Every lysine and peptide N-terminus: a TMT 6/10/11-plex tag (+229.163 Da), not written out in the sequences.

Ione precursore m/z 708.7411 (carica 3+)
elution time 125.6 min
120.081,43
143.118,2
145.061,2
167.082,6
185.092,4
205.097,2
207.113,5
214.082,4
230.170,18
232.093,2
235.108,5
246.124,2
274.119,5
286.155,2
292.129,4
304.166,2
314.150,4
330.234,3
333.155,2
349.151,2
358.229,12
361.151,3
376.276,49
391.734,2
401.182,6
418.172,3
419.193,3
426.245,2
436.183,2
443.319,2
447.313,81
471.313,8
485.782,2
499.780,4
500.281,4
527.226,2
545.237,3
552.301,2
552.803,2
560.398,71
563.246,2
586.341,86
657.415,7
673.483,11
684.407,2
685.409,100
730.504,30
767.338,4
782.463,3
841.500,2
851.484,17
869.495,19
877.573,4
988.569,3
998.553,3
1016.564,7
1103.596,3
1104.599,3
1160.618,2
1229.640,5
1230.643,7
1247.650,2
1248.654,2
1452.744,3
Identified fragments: {"376.276": "y1 +K", "447.313": "y2 +A", "560.398": "y3 +L", "673.483": "y4 +I", "730.504": "y5 +G", "877.573": "y6 +F", "358.229": "b1 +Q", "471.313": "b2 +I", "586.341": "b3 +D", "685.409": "b4 +V", "782.463": "b5 +P", "869.495": "b6 +S", "1016.564": "b7 +F", "1103.596": "b8 +S", "1160.618": "b9 +G", "1247.650": "b10 +S", "851.484": "b6-H2O", "998.553": "b7-H2O", "1229.640": "b10-H2O", "330.234": "a1", "443.319": "a2", "657.415": "a4", "841.500": "a6", "988.569": "a7", "145.061": "int(SG)", "167.082": "int(PS-H2O)", "185.092": "int(PS)", "205.097": "int(FG)", "207.113": "int(SF-CO)", "214.082": "int(SGS-H2O)", "232.093": "int(SGS)", "235.108": "int(SF)", "274.119": "int(FSG-H2O)", "292.129": "int(FSG)", "349.151": "int(GSFG)", "419.193": "int(PSFS)", "563.246": "int(PSFSGS)", "120.081": "immonium F", "230.170": "tag ion", "1104.599": "b8 isotope", "1230.643": "b10-H2O isotope", "1248.654": "b10 isotope"}
Top hit: QIDVPSFSGSFGILAK, very high
Mods: only the fixed ones
Formula: C93[13C]8H160N20[15N]2O27
Calculated mass: 2123.2032 Da
Bond coverage: 15 of 15
Observed mass: 2123.201 Da
Residues the ladder does not order: none

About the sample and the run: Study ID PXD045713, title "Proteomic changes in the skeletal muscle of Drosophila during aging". The sample derives from Drosophila melanogaster. Sample details: run type: fraction series; strain: w1118; material: thorax (skeletal muscle), male; mixed conditions: age 1 week and 8 weeks; fraction: 9. Digested with trypsin. The instrument in this experiment was Orbitrap Fusion; ions were fragmented by HCD.